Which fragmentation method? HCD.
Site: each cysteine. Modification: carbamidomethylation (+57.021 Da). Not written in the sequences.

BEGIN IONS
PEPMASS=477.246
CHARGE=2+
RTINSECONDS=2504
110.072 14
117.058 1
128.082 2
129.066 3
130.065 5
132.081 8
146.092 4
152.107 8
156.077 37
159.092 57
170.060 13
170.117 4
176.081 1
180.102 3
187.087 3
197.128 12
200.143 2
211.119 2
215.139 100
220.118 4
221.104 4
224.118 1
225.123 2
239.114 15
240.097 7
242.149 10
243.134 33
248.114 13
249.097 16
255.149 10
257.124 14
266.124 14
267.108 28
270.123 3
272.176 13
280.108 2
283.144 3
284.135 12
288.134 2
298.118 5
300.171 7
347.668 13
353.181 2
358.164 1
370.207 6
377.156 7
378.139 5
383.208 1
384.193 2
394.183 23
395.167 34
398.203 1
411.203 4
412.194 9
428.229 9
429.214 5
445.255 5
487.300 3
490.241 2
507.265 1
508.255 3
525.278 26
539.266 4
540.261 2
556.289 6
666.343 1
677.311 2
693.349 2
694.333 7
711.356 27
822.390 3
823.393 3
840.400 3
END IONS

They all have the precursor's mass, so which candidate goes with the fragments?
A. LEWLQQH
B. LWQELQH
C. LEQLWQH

Option A: LEWLQQH. Matches among the b and y ions: 8 for A, 5 for B and 5 for C.

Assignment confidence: near certain
Fragment matches:
| m/z | ion |
|---|---|
| 110.072 | immonium H |
| 156.077 | y1 |
| 159.092 | immonium W |
| 215.139 | a2 |
| 225.123 | b2-H2O |
| 242.149 | internal LQ |
| 243.134 | b2 |
| 257.124 | internal QQ |
| 266.124 | y2-H2O |
| 267.108 | y2-NH3 |
| 272.176 | internal WL-CO |
| 284.135 | y2 |
| 300.171 | internal WL |
| 347.668 | y5-NH3(2+) |
| 370.207 | internal LQQ |
| 394.183 | y3-H2O |
| 395.167 | y3-NH3 |
| 411.203 | b3-H2O |
| 412.194 | y3 |
| 428.229 | internal WLQ |
| 429.214 | b3 |
| 507.265 | y4-H2O |
| 508.255 | y4-NH3 |
| 525.278 | y4 |
| 556.289 | internal WLQQ |
| 694.333 | y5-NH3 |
| 711.356 | y5 |
| 822.390 | y6-H2O |
| 823.393 | y6-H2O+i |
| 840.400 | y6 |